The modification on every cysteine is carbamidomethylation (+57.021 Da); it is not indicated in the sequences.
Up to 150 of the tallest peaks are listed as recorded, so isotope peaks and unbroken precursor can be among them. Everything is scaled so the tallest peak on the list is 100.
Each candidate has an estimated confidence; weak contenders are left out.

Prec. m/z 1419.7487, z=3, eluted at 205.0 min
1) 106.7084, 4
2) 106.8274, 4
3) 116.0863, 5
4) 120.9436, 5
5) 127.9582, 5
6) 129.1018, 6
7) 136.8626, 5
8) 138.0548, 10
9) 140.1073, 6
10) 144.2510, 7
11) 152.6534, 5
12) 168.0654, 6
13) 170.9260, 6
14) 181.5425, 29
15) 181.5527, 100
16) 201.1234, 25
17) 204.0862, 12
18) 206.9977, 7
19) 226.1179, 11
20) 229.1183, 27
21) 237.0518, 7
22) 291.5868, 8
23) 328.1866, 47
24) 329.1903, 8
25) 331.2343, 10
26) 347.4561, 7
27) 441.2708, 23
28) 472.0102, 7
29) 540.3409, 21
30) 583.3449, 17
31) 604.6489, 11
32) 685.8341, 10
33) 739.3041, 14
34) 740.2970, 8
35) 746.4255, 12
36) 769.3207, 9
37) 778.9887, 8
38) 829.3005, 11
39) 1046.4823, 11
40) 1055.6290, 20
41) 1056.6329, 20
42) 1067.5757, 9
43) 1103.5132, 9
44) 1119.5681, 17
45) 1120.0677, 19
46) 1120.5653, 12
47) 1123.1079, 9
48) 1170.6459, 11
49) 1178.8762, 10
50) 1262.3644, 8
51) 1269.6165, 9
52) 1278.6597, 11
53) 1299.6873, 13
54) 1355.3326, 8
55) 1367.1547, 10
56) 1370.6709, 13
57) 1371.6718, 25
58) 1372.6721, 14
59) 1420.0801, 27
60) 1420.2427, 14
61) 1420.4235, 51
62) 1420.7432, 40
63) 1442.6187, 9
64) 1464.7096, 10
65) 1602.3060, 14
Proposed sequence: DIVLVAYSALGSHREEPWVDPNSPVLLEDPVLCALAK(prop)K (unlikely) / DIVLVAYSALGSHREEPWVDPNSPVLLEDPVLCALAKK(prop) (unlikely)
These differ only in where the modification sits.
Neutral mass: 4256.224 Da
Fragment ions, assuming the first: 328.1866 b3, 229.1183 b2, 201.1234 a2, 441.2708 b4, 540.3409 b5, 1056.6329 y9 isotope, 1055.6290 y9, 1120.0677 b20^2 isotope, 1119.5681 b20^2, 1299.6873 y11, 1120.5653 b20^2 2nd isotope, 746.4255 y6, 1170.6459 y10, 331.2343 y2, 329.1903 b3 isotope, 129.1018 y1-18

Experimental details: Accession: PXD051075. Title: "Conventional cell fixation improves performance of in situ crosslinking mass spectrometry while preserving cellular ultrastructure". Species in the dataset: Escherichia coli and Homo sapiens. Conditions of this sample: strain: A549; material: cells; treatment: no fixation; dose: 1 mM labeling reagent; time: 30 min labeling; medium: Ham's F-12K with 10% FBS. The digesting enzyme was trypsin. Fragment spectra were generated by HCD and measured on Orbitrap Eclipse.